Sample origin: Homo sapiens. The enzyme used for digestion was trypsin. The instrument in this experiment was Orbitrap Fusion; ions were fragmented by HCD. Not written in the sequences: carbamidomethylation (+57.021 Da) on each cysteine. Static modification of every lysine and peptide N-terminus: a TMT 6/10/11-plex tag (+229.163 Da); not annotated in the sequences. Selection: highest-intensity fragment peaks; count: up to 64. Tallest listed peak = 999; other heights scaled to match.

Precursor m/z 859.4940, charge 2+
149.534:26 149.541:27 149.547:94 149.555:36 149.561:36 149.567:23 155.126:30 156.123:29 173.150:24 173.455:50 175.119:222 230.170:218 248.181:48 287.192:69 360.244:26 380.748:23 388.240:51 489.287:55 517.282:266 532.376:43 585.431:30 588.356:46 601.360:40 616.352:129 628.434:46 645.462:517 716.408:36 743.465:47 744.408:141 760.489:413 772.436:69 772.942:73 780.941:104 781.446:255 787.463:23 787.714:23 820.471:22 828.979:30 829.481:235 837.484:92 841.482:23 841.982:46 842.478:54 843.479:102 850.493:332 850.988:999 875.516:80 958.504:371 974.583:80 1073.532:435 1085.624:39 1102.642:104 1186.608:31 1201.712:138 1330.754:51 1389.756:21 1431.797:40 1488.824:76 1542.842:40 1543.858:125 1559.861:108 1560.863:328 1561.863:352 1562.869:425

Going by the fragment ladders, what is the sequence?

Charge 2+ and m/z 859.4940 put the neutral mass of the precursor at 1716.973 Da.

y fragments, read from the C-terminus, starting with one water and one proton (19.018):
y1 175.119: +156.101 = R
y2 532.376: +357.257 = K(+229.16)
y3 645.462: +113.086 = L/I
y4 760.489: +115.027 = D
y5 875.516: +115.027 = D
y6 974.583: +99.067 = V
y7 1102.642: +128.059 = Q
y8 1201.712: +99.070 = V
y9 1330.754: +129.042 = E
y10 1431.797: +101.043 = T
Taking the last y ion from MH+ leaves 286.18 = G with the terminal +229.16

The b series is read from the N-terminus and starts from a proton (1.007):
b1 287.192: +286.185 = G with the terminal +229.16
b2 388.240: +101.048 = T
b3 517.282: +129.042 = E
b4 616.352: +99.070 = V
b5 744.408: +128.056 = Q
b6 843.479: +99.071 = V
b7 958.504: +115.025 = D
b8 1073.532: +115.028 = D
b9 1186.608: +113.076 = L/I
Step from the final b ion to the whole peptide (MH+ - H2O): 513.36 = a gap consistent with K(+229.16) + R

The matching sequence is GTEVQVDDIKR, which has a calculated mass of 1716.978 Da. Telling L from I takes more than these masses.

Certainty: 0.99
Assigned peaks: y1 at 175.119; intact tag at 230.170; b1 at 287.192; a2 at 360.244; b2 at 388.240; a3 at 489.287; b3 at 517.282; y2 at 532.376; a4 at 588.356; y8++ at 601.360; b4 at 616.352; y3-NH3 at 628.434; y3 at 645.462; y10++ at 716.408; y4-NH3 at 743.465; b5 at 744.408; y4 at 760.489; b10++ at 772.436; b10++ isotope at 772.942; b6 at 843.479; parent-H2O++ at 850.493; parent-NH3++ at 850.988; y5 at 875.516; b7 at 958.504; y6 at 974.583; b8 at 1073.532; y7-NH3 at 1085.624; y7 at 1102.642; b9 at 1186.608; y8 at 1201.712; y9 at 1330.754; y10 at 1431.797